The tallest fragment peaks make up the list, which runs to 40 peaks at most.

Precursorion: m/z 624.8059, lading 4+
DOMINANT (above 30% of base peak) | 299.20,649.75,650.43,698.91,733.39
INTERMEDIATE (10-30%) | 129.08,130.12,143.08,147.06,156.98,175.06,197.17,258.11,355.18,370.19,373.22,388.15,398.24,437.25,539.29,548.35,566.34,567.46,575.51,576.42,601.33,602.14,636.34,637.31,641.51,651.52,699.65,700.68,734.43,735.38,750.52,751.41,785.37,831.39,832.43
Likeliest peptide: AAVGVTGNDITTPPNKEPPPS[Phospho]PEK (prob. 99%)
Elemental formula: C105H171N28O40P | Precursor error: -0.0 ppm | Intensity explained: 46% | Bond coverage: 10 of 23 | Organism: Mus musculus | Order taken from the database: V3-G4, T6-D9, I10-T12, P14-E17, P20-S21, P22-E23
Interpreted peaks: 147.06: y(1); 373.22: y(3); 637.31: y(5); 831.39: y(7); 650.43: y(11)++; 698.91: y(12)++; 143.08: b(2); 299.20: b(4); 398.24: b(5); 785.37: b(9); 129.08: y(1)-H2O; 355.18: y(3)-H2O; 539.29: y(5)-H3PO4; 636.34: y(6)-H3PO4; 733.39: y(7)-H3PO4 or y(20)+++

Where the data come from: organism=Mus musculus. Run on Orbitrap Fusion Lumos. Fragment tolerance: 0.5 m/z.